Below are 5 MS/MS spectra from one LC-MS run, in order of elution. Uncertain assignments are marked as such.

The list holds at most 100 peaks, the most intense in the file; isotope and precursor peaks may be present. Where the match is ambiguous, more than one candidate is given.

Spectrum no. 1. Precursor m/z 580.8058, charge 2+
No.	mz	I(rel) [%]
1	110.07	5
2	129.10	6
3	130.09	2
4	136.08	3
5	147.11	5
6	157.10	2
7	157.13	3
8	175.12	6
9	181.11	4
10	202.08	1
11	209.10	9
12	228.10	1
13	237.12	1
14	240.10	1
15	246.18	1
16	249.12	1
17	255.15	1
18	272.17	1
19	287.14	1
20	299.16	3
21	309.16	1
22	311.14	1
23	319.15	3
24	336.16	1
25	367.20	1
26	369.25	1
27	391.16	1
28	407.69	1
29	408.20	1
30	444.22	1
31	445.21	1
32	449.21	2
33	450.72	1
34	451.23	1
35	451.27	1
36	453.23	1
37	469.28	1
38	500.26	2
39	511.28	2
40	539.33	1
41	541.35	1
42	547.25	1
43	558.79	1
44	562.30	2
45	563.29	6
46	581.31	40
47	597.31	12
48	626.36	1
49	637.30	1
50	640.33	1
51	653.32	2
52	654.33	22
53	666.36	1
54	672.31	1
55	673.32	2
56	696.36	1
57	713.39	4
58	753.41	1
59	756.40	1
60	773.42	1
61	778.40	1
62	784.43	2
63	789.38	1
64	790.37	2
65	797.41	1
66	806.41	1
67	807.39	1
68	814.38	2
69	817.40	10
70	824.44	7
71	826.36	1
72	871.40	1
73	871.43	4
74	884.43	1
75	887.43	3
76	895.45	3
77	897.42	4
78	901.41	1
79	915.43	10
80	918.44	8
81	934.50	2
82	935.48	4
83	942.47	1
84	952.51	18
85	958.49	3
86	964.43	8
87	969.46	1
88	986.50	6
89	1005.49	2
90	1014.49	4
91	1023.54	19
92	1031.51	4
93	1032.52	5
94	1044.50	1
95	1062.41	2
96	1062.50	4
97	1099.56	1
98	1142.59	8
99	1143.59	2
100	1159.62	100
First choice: HAQAIEAATVK with a sodium ion in place of a proton (+21.982 Da); the site is not settled, 0.90
From protein: Dihydrolipoyllysine-residue succinyltransferase component of 2-oxoglutarate dehydrogenase complex, mitochondrial (g.42201, A0A1B6GT63)
Fragment annotation:
129.10	y_1-H2O
130.09	y_1-NH3
147.11	y_1
181.11	a_2
209.10	b_2
246.18	y_2
319.15	b_3-H2O
407.69	b_8++
408.20	b_4
449.21	b_9-H2O++
640.33	y_6
672.31	b_6
753.41	y_7
814.38	b_8
887.43	a_9
897.42	b_9-H2O
915.43	b_9
934.50	y_9-H2O
935.48	y_9-NH3
952.51	y_9
986.50	a_10
1014.49	b_10
1023.54	y_10

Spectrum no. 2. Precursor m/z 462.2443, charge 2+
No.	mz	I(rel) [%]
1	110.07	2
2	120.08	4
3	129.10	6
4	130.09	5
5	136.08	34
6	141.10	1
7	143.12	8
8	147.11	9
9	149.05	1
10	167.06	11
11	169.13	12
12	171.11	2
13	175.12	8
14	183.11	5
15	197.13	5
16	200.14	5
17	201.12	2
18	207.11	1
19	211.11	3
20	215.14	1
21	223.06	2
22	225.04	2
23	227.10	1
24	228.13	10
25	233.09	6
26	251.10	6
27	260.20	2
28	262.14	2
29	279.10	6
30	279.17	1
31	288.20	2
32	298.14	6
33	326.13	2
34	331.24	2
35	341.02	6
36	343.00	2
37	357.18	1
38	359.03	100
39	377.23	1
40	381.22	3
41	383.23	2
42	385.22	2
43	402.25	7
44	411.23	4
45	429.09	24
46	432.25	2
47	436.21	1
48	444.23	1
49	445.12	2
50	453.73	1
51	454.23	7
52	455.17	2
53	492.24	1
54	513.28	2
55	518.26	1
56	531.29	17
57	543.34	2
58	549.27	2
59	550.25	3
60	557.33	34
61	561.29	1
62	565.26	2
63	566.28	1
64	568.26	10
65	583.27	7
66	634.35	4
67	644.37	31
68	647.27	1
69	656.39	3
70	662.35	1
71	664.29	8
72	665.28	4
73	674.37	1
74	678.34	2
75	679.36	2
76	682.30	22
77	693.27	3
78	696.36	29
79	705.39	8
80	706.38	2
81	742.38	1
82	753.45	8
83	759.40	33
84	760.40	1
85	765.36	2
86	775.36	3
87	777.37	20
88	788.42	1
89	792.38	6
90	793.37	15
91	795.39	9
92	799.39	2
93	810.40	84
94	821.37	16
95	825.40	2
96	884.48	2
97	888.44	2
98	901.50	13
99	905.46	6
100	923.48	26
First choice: INIEGLDK and a sodium ion in place of a proton (+21.982 Da), position not fixed by the fragments, 0.90
From protein: Uncharacterized protein (g.16097, A0A1B6G5A7)
Fragment annotation:
129.10	y_1-H2O
130.09	y_1-NH3
147.11	y_1
200.14	a_2
211.11	b_2-NH3
228.13	b_2
262.14	y_2
432.25	y_4
453.73	p-NH3++
492.24	b_4
549.27	b_5
565.26	y_5-H2O
583.27	y_5
634.35	a_6
662.35	b_6
678.34	y_6-H2O
696.36	y_6
777.37	b_7
792.38	y_7-H2O
793.37	y_7-NH3
810.40	y_7
923.48	p

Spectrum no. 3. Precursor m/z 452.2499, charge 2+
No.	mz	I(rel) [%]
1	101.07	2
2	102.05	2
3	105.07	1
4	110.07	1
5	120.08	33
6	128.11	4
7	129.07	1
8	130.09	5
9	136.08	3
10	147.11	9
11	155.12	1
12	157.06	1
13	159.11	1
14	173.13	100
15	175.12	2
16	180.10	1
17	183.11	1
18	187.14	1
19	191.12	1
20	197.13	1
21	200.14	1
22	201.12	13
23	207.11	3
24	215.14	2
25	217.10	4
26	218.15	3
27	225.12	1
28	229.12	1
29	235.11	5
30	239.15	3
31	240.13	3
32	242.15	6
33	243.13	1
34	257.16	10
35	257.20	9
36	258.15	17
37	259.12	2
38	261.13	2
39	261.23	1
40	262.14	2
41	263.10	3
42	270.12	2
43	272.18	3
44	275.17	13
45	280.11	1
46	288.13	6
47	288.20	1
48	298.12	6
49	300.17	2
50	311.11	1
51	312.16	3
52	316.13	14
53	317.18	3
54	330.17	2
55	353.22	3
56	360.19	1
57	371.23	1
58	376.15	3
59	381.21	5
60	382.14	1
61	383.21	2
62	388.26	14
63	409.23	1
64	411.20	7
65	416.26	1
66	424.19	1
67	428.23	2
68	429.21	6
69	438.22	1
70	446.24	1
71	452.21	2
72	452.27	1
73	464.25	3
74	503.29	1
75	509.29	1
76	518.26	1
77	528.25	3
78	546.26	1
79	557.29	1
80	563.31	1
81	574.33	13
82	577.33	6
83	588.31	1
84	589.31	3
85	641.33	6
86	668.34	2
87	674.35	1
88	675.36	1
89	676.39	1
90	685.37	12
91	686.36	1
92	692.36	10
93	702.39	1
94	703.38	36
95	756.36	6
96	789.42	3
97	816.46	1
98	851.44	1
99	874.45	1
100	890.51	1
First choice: SIEWLQK, 0.99
Modifications: none
Formula: C42H66N10O12
Backbone bonds with an ion: 6 of 6
Fragment annotation:
102.05	imm E
130.09	y_1-NH3
147.11	y_1
173.13	a_2
183.11	b_2-H2O
201.12	b_2
215.14	IE-CO internal
225.12	IE-H2O internal
242.15	LQ internal
243.13	IE internal
257.16	y_2-H2O
258.15	y_2-NH3
272.18	WL-CO internal
275.17	y_2
288.13	EW-CO internal
298.12	EW-H2O internal
300.17	WL internal
312.16	b_3-H2O
316.13	EW internal
330.17	b_3
371.23	y_3-NH3
388.26	y_3
411.20	IEW-H2O internal
428.23	WLQ internal
429.21	IEW internal
574.33	y_4
685.37	y_5-H2O
703.38	y_5
816.46	y_6

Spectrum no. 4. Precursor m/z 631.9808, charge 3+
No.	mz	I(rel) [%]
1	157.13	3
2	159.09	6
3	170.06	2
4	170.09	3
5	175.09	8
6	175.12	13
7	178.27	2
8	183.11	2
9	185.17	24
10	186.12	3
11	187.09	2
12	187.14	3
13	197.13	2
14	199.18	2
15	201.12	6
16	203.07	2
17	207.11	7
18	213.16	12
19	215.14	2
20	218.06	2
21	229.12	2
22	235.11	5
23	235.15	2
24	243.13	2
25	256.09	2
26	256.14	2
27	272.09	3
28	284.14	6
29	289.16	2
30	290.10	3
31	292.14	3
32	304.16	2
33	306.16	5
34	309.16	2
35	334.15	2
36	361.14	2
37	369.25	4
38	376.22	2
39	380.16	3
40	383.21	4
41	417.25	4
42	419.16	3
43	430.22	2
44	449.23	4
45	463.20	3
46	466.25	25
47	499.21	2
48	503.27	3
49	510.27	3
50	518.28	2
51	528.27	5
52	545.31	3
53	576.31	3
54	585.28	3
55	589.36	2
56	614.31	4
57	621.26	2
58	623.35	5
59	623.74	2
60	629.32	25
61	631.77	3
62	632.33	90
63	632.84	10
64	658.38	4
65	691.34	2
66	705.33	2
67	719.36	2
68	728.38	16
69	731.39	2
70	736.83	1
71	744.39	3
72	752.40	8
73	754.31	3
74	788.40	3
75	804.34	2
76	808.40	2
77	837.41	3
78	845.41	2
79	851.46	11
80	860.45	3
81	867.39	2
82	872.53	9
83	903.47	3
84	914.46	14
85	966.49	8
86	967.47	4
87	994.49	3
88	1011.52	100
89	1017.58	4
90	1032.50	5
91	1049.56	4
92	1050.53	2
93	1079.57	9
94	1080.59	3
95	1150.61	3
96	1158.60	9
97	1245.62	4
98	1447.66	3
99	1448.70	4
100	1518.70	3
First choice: IVYASDSFPWVYPH(cam)R, 0.75
Fragment annotation:
159.09	imm W
175.12	y_1
185.17	a_2
203.07	SD internal
207.11	YA-CO internal
213.16	b_2
235.11	YA internal
256.14	PW-CO internal
272.09	SDS-H2O internal
284.14	PW internal
290.10	SDS internal
292.14	PH(cam) internal
361.14	ASDS internal
376.22	b_3
383.21	PWV internal
449.23	y_3-NH3
466.25	y_3
614.31	y_9-H2O++
629.32	y_4
728.38	y_5
837.41	PWVYPH(cam) internal
914.46	y_6
994.49	y_7-NH3
1011.52	y_7
1158.60	y_8
1245.62	y_9
1447.66	y_11
1518.70	y_12

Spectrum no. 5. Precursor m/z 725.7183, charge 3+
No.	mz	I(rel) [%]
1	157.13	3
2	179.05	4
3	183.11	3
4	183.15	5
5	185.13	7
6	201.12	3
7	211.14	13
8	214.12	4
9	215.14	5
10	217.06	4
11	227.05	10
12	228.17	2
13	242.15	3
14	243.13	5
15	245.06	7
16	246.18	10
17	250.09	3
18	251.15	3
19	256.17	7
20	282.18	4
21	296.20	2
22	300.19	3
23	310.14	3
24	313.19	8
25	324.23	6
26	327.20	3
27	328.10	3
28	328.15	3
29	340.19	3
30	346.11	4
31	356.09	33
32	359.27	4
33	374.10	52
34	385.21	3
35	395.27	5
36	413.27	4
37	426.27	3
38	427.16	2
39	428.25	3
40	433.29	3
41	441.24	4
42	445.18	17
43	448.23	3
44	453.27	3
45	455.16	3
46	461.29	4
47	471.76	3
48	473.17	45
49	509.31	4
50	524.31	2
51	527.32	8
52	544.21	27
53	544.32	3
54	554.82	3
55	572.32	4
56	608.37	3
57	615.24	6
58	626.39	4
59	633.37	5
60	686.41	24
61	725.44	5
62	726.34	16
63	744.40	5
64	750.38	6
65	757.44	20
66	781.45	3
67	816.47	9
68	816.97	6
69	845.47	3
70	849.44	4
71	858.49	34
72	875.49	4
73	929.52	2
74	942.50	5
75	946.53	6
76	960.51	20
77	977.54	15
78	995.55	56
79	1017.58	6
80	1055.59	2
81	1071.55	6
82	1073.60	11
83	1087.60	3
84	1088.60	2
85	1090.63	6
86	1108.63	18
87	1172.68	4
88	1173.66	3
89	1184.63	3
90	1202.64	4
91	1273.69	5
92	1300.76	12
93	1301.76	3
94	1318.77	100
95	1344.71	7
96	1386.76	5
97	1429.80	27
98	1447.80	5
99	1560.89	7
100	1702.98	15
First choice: C(pyrocam)TEVAALEPLLHTAPTEIVK, 0.75
Fragment annotation:
183.15	PL-CO internal
185.13	AL internal
211.14	PL internal
215.14	LE-CO internal
217.06	a_2
227.05	b_2-H2O
228.17	y_2-H2O
242.15	VAA internal
243.13	LE internal
245.06	b_2
246.18	y_2
251.15	LH internal
256.17	AAL internal
310.14	PTE-H2O internal
324.23	PLL internal
328.15	PTE internal
340.19	LEP internal
346.11	a_3
356.09	b_3-H2O
359.27	y_3
374.10	b_3
385.21	AALE internal
441.24	PTEI internal
445.18	a_4
453.27	LEPL internal
455.16	b_4-H2O
461.29	PLLH internal
473.17	b_4
544.21	b_5
554.82	y_10++
615.24	b_6
633.37	PLLHTA internal
686.41	y_6
757.44	y_7
816.47	y_15++
858.49	y_8
977.54	y_9-H2O
995.55	y_9
1090.63	y_10-H2O
1108.63	y_10
1300.76	y_12-H2O
1301.76	y_12-H2O isotope
1318.77	y_12
1429.80	y_13-H2O
1560.89	y_14
1702.98	y_16

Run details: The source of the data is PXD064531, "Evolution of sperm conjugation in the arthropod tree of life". Spermatostyles microdissected from seminal vesicles, sperm removed, solubilised in Laemmli buffer, separated by SDS-PAGE into 4 slices, in-gel trypsin digestion; nanoLC C18 90 min gradient on Orbitrap Fusion Lumos, data-dependent top-20 CID MS/MS. Digestion enzyme: trypsin. MS instrument: Orbitrap Fusion Lumos.